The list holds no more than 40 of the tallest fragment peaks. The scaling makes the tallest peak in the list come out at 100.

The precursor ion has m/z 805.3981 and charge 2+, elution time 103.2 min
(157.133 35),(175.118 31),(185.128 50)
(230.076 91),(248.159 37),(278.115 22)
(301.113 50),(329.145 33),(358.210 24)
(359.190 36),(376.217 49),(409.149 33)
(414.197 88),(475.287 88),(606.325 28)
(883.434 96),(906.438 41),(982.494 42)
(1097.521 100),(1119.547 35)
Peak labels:
- 248.159: y2 +TK
- 376.217: y3 +Q
- 475.287: y4 +V
- 606.325: y5 +M
- 883.434: y7 +NY
- 982.494: y8 +V
- 1097.521: y9 +D
- 185.128: b2 +LA
- 414.197: b4 +ND
- 358.210: y3-H2O
- 359.190: y3-NH3
- 157.133: a2
- 230.076: int. ND
- 278.115: int. NY
- 301.113: int. AND
- 329.145: int. NDV
- 409.149: int. NYM
Leading candidate: LANDVDVNYMVQTK (very strong, 99%)
Modifications: none; Theoretical neutral mass: 1608.7818 Da; Precursor error: -0.1 ppm; Share of listed intensity explained: 89%; Cleavages seen: 9 of 13; Protein match: Ubiquinone biosynthesis O-methyltransferase (ubiG, Q9HZ63); Position in protein: 216-229; Neutral mass: 1608.782 Da; Residues the ladder does not order: L1-A2, N3-D4, N8-Y9, T13-K14

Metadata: The material is from Pseudomonas aeruginosa PAO1. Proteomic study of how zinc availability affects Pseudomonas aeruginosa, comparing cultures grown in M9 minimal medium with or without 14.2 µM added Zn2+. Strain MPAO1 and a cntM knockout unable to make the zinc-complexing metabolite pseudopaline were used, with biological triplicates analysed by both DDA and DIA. Sample details: material: cells; medium: M9 minimal medium; time: 16 h (mid-log phase). Cleavage enzyme: trypsin. MS instrument: Q Exactive.